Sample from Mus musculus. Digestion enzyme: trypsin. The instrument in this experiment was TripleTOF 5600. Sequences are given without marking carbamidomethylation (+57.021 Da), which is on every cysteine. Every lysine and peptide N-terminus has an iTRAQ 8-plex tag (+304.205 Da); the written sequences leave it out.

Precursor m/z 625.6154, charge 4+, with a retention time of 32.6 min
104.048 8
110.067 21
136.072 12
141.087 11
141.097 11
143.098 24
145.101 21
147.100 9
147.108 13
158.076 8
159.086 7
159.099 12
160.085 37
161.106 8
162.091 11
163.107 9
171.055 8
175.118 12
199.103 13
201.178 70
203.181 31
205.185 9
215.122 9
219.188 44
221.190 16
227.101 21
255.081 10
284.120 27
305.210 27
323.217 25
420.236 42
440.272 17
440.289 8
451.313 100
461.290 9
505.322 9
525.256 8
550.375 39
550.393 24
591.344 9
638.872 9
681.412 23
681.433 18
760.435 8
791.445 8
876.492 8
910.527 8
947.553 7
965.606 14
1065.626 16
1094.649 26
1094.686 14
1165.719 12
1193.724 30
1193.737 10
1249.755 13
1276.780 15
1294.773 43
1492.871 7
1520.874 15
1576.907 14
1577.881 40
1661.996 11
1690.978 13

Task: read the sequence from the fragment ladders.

Precursor neutral mass is 2498.432 Da (m/z 625.6154, charge state 4+).

y ions read from the C-terminal end; the starting point is water plus a proton (19.018):
y1 451.313: +432.295 = K(+304.21)
y2 550.393: +99.080 = V
y3 681.433: +131.040 = M
From the final y ion to the whole peptide (MH+): 1818.01 = a stretch that the mass alone does not identify

In the b series, reading runs from the N-terminus and begins at a proton (1.007):
b1 420.236: +419.229 = D with the terminal +304.21
b3 965.606: +545.370 = tentatively K(+304.21) + L/I, order unknown
b4 1094.649: +129.043 = E
b5 1193.737: +99.088 = V
b6 1294.773: +101.036 = T
b8 1520.874: +226.101 = tentatively E + P, order unknown
b9 1577.881: +57.007 = G
b10 1690.978: +113.097 = L/I

b 1690.978 plus y 681.433 differs from the neutral mass plus two protons by 128.04 = Q

Together the steps give D[545.370 Da]EVT[226.101 Da]GLQMVK, with each open stretch written as its mass. I and L are not distinguished.

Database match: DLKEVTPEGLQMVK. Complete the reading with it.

LK[+304.2054] accounts for the 545.370 gap (calc. 545.384).
PE accounts for the 226.101 gap (calc. 226.095).
Peptide mass: 2498.455 Da (calculated).

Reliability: 0.99
Fragment matches:
m/z 284.120: PEG internal
m/z 305.210: intact tag
m/z 420.236: b1
m/z 451.313: y1
m/z 505.322: a2
m/z 550.393: y2
m/z 681.433: y3
m/z 965.606: b3
m/z 1094.649: b4
m/z 1193.737: b5
m/z 1276.780: b6-H2O
m/z 1294.773: b6
m/z 1492.871: a8
m/z 1520.874: b8
m/z 1577.881: b9
m/z 1690.978: b10